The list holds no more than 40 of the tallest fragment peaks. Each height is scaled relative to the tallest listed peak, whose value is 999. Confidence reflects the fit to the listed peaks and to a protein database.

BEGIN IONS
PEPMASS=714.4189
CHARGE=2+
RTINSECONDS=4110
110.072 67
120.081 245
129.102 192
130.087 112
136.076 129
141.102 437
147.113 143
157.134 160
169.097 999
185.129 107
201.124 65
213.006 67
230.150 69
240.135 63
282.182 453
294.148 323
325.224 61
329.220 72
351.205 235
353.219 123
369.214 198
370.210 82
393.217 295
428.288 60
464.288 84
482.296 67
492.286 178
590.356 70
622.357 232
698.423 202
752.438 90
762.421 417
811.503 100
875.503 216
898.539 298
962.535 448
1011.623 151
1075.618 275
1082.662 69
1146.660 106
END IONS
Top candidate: LAPALSLGNVVVM[+15.9949]K (99%)
Elemental formula: C64H114N16O18S
Monoisotopic mass: 1426.8218 Da
Bond coverage: 10 of 13
Protein: aldehyde dehydrogenase (NAD(+)) (DPMN_103504, A0A9D4HA63)
Position in protein: 199-212
Protein's organism: Dreissena polymorpha
Observed mass: 1426.823 Da
Residues the ladder does not order: L1-A2, G8-V10
Fragment ions: 129.102 y_1-H2O; 130.087 y_1-NH3; 141.102 AP-CO internal; 147.113 y_1; 157.134 a_2; 169.097 AP internal; 185.129 b_2; 201.124 LS internal; 230.150 y_2-CH4SO; 240.135 APA internal; 282.182 b_3; 294.148 y_2; 325.224 a_4; 329.220 y_3-CH4SO; 353.219 b_4; 369.214 PALS internal; 370.210 GNVV internal; 393.217 y_3; 428.288 y_4-CH4SO; 482.296 PALSL internal; 492.286 y_4; 590.356 y_12-CH4SO²⁺; 622.357 y_12²⁺; 698.423 y_7-CH4SO; 762.421 y_7; 811.503 y_8-CH4SO; 875.503 y_8; 898.539 y_9-CH4SO; 962.535 y_9; 1011.623 y_10-CH4SO; 1075.618 y_10; 1082.662 y_11-CH4SO; 1146.660 y_11

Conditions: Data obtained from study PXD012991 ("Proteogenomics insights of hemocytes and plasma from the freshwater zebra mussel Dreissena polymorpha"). Sample origin: Dreissena polymorpha. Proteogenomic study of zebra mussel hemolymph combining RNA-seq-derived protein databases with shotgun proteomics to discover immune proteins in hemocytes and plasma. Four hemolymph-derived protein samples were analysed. Digested with trypsin. Acquired on Q Exactive.